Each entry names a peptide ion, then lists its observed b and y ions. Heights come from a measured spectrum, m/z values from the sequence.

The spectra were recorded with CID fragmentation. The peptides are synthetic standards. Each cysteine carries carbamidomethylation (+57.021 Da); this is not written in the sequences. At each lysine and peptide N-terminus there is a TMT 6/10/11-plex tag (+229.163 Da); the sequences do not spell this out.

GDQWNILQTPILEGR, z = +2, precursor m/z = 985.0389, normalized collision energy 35
• 287.192	1 "b_1+"
• 361.183	3 "y_3+"
• 402.219	79 "b_2+"
• 457.259	3 "y_8++"
• 474.267	7 "y_4+"
• 513.801	6 "y_9++"
• 530.277	24 "b_3+"
• 587.351	6 "y_5+"
• 627.364	1 "y_11++"
• 684.404	89 "y_6+"
• 716.357	26 "b_4+"
• 720.404	4 "y_12++"
• 784.433	1 "y_13++"
• 785.452	60 "y_7+"
• 830.399	68 "b_5+"
• 841.947	6 "y_14++"
• 913.510	44 "y_8+"
• 943.484	90 "b_6+"
• 1026.594	100 "y_9+"
• 1056.568	51 "b_7+"
• 1139.678	26 "y_10+"
• 1184.626	69 "b_8+"
• 1253.721	46 "y_11+"
• 1285.674	65 "b_9+"
• 1382.727	4 "b_10+"
• 1439.801	33 "y_12+"
• 1495.811	17 "b_11+"
• 1567.859	88 "y_13+"
• 1608.895	12 "b_12+"
• 1682.886	8 "y_14+"
• 1737.937	29 "b_13+"
• 1794.959	15 "b_14+"

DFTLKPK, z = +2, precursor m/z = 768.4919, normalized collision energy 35
• 345.197	17 "b_1+"
• 376.276	14 "y_1+"
• 472.339	10 "y_4++"
• 473.328	82 "y_2+"
• 492.266	11 "b_2+"
• 522.863	6 "y_5++"
• 532.331	17 "b_5++"
• 580.858	3 "b_6++"
• 593.313	14 "b_3+"
• 596.397	100 "y_6++"
• 706.397	15 "b_4+"
• 830.586	15 "y_3+"
• 943.670	10 "y_4+"
• 1044.718	9 "y_5+"
• 1063.655	61 "b_5+"
• 1160.708	2 "b_6+"
• 1191.786	16 "y_6+"

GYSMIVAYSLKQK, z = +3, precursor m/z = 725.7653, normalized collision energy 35
• 287.192	8 "b_1+"
• 376.276	35 "y_1+"
• 431.300	15 "y_3++"
• 450.255	12 "b_2+"
• 487.842	5 "y_4++"
• 504.334	39 "y_2+"
• 531.358	42 "y_5++"
• 537.287	12 "b_3+"
• 612.889	47 "y_6++"
• 648.408	46 "y_7++"
• 668.328	53 "b_4+"
• 697.942	73 "y_8++"
• 754.484	21 "y_9++"
• 781.412	65 "b_5+"
• 820.005	13 "y_10++"
• 836.481	100 "b_11++"
• 861.592	41 "y_3+"
• 863.521	42 "y_11++"
• 880.480	46 "b_6+"
• 900.510	63 "b_12++"
• 945.052	23 "y_12++"
• 951.517	38 "b_7+"
• 974.676	42 "y_4+"
• 1061.708	28 "y_5+"
• 1114.580	16 "b_8+"
• 1201.612	7 "b_9+"
• 1224.772	12 "y_6+"
• 1295.809	19 "y_7+"
• 1314.697	2 "b_10+"
• 1394.877	5 "y_8+"